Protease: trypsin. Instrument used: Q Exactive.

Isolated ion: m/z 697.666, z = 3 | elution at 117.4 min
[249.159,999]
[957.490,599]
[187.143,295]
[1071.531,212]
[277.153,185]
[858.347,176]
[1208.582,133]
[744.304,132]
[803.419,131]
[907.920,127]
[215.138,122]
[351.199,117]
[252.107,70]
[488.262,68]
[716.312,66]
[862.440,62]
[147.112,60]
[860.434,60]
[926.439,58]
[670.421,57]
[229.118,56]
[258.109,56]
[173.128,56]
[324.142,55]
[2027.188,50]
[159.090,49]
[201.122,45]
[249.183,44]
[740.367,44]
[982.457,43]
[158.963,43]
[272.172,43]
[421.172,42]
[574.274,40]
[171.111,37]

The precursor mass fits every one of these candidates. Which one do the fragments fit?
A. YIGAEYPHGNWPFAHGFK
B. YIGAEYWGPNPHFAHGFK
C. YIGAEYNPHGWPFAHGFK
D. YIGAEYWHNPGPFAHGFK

D, that is, YIGAEYWHNPGPFAHGFK. Matches (b and y ions) = 6 for A, 6 for B, 6 for C and 10 for D.

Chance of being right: 0.99
Ions assigned: {"y1": 147.112, "y3": 351.199, "y4": 488.262, "y7": 803.419, "y8": 860.434, "y9": 957.490, "y10": 1071.531, "y11": 1208.582, "y16 2+": 907.920, "b2": 277.153, "a2": 249.159, "internal-IG": 171.111, "internal-HN": 252.107, "internal-GAE": 258.109, "internal-WH": 324.142, "internal-GAEY": 421.172, "imm(W)": 159.090}